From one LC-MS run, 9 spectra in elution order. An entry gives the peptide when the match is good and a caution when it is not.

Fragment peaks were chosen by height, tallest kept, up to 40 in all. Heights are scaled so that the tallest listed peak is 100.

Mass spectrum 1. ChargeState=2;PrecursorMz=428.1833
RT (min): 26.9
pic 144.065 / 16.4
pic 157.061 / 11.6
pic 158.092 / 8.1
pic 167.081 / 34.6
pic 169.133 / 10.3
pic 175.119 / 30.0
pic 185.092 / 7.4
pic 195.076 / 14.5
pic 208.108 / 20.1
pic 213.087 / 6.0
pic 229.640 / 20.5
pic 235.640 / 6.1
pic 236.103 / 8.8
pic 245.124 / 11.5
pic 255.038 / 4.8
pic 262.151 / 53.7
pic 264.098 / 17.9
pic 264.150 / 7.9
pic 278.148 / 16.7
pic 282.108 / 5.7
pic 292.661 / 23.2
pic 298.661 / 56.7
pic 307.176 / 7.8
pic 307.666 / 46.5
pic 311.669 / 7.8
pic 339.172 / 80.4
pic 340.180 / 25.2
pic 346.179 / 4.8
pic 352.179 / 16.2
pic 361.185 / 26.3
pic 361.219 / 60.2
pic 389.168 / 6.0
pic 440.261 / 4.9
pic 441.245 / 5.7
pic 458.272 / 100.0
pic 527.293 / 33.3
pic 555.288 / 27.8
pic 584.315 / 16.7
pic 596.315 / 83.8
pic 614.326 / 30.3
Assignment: (+42.01)-TSS(+79.97)PVSR
Reliability: high, 95%
Modifications: acetylation on the N-terminus and phosphorylation on S3
Elemental formula: C31H55N10O16P
Monoisotopic mass: 854.3535 Da
Precursor neutral mass: 854.352 Da
Order not shown by the fragments: S2-S3
Fragment matches: 144.065 is b1, 158.092 is y1-NH3, 175.119 is y1, 213.087 is b2-H2O, 229.640 is y4²⁺, 245.124 is y2-NH3, 255.038 is SS(+79.97) internal, 262.151 is y2, 264.150 is y5-H3PO4²⁺, 307.666 is y6-H3PO4²⁺, 361.219 is y3, 440.261 is y4-H2O, 441.245 is y4-NH3, 458.272 is y4, 527.293 is y5-H3PO4, 614.326 is y6-H3PO4

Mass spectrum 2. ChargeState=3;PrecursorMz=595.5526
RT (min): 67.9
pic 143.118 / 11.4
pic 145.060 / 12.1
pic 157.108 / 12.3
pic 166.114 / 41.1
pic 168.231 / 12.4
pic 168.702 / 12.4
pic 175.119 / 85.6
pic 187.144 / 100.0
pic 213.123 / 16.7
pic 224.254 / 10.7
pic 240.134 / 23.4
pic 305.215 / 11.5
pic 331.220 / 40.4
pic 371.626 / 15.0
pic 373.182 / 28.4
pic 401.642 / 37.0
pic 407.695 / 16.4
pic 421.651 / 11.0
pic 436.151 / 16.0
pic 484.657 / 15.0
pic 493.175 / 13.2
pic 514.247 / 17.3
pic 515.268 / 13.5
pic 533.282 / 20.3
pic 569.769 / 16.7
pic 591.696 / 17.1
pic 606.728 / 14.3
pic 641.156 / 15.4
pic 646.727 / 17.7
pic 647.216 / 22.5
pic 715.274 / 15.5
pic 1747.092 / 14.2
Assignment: unidentified
Precursor neutral mass: 1783.636 Da

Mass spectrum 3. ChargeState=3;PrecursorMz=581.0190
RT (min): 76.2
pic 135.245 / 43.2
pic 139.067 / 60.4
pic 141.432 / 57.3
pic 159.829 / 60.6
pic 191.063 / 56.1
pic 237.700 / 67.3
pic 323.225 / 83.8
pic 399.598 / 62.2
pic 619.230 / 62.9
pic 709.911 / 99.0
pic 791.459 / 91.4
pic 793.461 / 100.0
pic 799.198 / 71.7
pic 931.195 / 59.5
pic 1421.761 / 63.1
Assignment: no reliable match
Precursor neutral mass: 1740.035 Da

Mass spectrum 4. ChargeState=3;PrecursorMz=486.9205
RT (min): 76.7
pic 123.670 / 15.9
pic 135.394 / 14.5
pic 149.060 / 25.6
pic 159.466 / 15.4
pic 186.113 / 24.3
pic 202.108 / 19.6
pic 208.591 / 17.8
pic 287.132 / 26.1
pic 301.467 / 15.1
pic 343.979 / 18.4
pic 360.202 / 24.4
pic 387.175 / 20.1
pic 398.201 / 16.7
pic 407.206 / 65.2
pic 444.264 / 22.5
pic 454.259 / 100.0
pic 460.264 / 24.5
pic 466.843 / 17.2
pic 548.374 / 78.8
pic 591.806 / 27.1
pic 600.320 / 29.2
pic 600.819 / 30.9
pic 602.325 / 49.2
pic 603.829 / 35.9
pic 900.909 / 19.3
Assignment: none found
Precursor neutral mass: 1457.740 Da

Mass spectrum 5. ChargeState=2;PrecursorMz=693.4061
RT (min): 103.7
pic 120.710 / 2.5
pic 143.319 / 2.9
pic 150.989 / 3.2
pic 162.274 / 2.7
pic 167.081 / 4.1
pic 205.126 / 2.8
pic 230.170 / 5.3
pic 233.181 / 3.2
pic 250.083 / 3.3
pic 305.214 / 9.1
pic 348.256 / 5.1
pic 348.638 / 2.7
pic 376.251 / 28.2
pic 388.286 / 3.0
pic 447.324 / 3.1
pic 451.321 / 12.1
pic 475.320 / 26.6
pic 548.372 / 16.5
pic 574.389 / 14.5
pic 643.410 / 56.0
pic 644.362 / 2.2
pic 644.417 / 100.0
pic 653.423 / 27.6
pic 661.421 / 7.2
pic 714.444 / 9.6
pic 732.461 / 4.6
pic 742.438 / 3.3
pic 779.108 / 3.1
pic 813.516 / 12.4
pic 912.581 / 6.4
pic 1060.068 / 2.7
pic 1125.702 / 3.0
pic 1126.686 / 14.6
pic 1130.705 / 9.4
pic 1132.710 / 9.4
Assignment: (+304.21)-AVVS(+79.97)PPK(+304.21)
Reliability: high, 90%
Modifications: a TMTpro tag on the N-terminus, phosphorylation on S4 and a TMTpro tag on K7
Elemental formula: C48[13C]14H107N10[15N]4O18P
Monoisotopic mass: 1384.7976 Da
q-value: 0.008
Precursor neutral mass: 1384.798 Da
Order not shown by the fragments: S4-P5
Fragment matches: 305.214 is intact tag, 348.256 is a1, 376.251 is b1, 447.324 is a2, 451.321 is y1, 475.320 is b2, 548.372 is y2, 574.389 is b3, 643.410 is b4-H3PO4, 644.417 is parent-H3PO4²⁺, 714.444 is y4-H3PO4, 813.516 is y5-H3PO4, 912.581 is y6-H3PO4

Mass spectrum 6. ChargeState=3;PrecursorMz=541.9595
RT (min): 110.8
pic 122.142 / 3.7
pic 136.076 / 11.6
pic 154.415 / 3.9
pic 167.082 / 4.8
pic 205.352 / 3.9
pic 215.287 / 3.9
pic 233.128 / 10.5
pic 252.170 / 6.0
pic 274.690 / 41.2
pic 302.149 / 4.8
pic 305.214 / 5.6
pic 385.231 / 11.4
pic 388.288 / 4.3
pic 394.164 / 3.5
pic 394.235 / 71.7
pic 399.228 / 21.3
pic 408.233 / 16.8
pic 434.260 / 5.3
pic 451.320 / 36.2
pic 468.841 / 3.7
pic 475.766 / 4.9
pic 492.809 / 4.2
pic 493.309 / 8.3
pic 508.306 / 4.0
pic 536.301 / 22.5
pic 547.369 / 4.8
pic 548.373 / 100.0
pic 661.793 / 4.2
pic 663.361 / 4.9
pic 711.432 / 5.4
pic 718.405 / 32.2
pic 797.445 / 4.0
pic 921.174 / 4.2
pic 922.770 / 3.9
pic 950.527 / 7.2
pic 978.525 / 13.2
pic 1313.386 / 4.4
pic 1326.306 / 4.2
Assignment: (+304.21)-LAQES(+79.97)YPK(+304.21)
Reliability: low, 40%
Precursor neutral mass: 1622.857 Da
Fragment matches: 136.076 is imm(Y), 274.690 is y2²⁺, 305.214 is intact tag, 451.320 is y1, 548.373 is y2, 711.432 is y3, 978.525 is b6-H3PO4

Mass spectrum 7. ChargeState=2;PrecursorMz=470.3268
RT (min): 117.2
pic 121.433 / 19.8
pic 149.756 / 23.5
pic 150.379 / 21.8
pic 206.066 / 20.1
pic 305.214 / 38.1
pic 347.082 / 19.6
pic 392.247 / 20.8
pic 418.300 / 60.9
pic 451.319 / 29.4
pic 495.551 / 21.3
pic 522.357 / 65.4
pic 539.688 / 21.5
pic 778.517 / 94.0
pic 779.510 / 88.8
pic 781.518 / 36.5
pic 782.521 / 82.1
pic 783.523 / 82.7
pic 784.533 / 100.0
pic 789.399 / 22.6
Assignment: no reliable match
Precursor neutral mass: 938.639 Da

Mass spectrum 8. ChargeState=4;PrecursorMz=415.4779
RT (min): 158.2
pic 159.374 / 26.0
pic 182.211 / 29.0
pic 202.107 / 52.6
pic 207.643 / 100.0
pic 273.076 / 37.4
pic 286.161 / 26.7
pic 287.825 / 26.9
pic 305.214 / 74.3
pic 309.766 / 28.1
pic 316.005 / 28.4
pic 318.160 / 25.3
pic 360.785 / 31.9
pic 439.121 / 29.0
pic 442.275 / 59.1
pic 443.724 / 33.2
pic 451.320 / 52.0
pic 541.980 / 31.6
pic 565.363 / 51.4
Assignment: (+304.21)-HEWEAHNK(+304.21)
Reliability: high, 95%
Modifications: a TMTpro tag on the N-terminus and a TMTpro tag on K8
Elemental formula: C62[13C]14H113N17[15N]4O20
Monoisotopic mass: 1657.8822 Da
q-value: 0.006
Precursor neutral mass: 1657.882 Da
Order not shown by the fragments: W3-E4, A5-H6
Fragment matches: 286.161 is b2²⁺, 305.214 is intact tag, 442.275 is b1, 443.724 is b4²⁺, 451.320 is y1, 565.363 is y2

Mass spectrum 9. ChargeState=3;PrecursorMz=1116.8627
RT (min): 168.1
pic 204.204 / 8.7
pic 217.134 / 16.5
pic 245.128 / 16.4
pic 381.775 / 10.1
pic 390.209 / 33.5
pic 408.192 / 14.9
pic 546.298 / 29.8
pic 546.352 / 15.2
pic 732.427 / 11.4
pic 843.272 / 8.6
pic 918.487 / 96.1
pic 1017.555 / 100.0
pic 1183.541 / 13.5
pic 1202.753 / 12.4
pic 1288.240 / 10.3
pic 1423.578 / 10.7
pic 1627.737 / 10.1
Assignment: (+304.21)-AVAGEADVPFYYASGSEFDEM(+15.99)FVGVGASR
Reliability: high, 90%
Modifications: a TMTpro tag on the N-terminus and oxidation on M21
Elemental formula: C144[13C]7H219N33[15N]2O49S
Monoisotopic mass: 3347.5617 Da
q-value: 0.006
Precursor neutral mass: 3347.566 Da
Order not shown by the fragments: A1-A3, G4-E5, A6-D7, P9-F18, D19-V23, G24-V25, G26-R29
Fragment matches: 245.128 is y2-NH3, 390.209 is y4, 408.192 is PFY internal, 546.298 is y6, 546.352 is b3, 732.427 is b5, 918.487 is b7, 1017.555 is b8, 1183.541 is y11

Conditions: The biological material was derived from Homo sapiens. SDS lysis, reduction/alkylation, methanol/chloroform precipitation, Lys-C/trypsin digestion, Fe-NTA phosphopeptide enrichment, TMTpro 18plex labelling, high-pH reversed-phase fractionation into 24 fractions, LC-MS/MS on Orbitrap Ascend. Experimental condition: run type: fraction series; extract: Fe-NTA phosphopeptide enrichment; fraction: 1. Proteins were subjected to digestion with trypsin. For these measurements the instrument was Orbitrap Ascend and fragmentation was done by HCD.